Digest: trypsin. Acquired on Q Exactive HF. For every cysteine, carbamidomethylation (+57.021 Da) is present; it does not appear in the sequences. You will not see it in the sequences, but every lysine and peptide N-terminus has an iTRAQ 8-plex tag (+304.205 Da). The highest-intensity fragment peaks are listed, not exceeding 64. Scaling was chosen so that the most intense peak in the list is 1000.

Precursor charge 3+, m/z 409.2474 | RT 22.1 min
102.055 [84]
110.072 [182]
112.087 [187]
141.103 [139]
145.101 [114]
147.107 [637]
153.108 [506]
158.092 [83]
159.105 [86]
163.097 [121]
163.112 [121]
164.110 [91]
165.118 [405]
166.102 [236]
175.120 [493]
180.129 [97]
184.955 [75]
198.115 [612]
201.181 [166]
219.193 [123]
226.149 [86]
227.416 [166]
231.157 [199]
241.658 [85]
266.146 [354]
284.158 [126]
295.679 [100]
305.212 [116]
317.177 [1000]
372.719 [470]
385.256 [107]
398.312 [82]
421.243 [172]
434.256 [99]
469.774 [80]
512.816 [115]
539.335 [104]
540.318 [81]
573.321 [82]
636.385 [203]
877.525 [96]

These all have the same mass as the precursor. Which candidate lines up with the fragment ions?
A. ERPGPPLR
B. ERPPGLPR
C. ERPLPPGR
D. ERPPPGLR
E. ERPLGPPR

A
b and y ions matched to peaks: 10 for A, 7 for B, 5 for C, 6 for D and 5 for E.

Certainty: 99%
Annotated peaks: 175.120 y1, 372.719 b4^2+, 636.385 y6, 112.087 imm. R-NH3, 421.243 b5^2+, 305.212 tag ion, 385.256 y3, 539.335 y5, 295.679 b2^2+, 434.256 b1, 241.658 y4^2+, 102.055 imm. E, 158.092 y1-NH3, 469.774 b6^2+